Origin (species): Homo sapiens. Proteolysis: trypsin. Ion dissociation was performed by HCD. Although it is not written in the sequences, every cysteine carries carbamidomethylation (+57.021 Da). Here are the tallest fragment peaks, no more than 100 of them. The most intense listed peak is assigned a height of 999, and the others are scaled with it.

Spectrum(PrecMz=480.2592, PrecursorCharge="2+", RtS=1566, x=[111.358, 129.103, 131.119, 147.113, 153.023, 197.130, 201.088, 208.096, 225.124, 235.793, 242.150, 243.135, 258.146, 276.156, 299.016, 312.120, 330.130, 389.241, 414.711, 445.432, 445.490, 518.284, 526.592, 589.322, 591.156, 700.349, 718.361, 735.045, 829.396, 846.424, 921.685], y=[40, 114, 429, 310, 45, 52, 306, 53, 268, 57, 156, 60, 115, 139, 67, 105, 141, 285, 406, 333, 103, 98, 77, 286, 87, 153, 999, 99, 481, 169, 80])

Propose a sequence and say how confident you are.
{"LQEAELEK": "firm"}

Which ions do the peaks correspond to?
- y1-H2O+, 129.103
- y1+, 147.113
- int EA, 201.088
- b2-NH3+, 225.124
- b2+, 242.150
- int EL, 243.135
- y2-H2O+, 258.146
- y2+, 276.156
- int EAE-H2O, 312.120
- int EAE, 330.130
- y3+, 389.241
- y7-H2O++, 414.711
- y4+, 518.284
- y5+, 589.322
- y6-H2O+, 700.349
- y6+, 718.361
- y7-NH3+, 829.396
- y7+, 846.424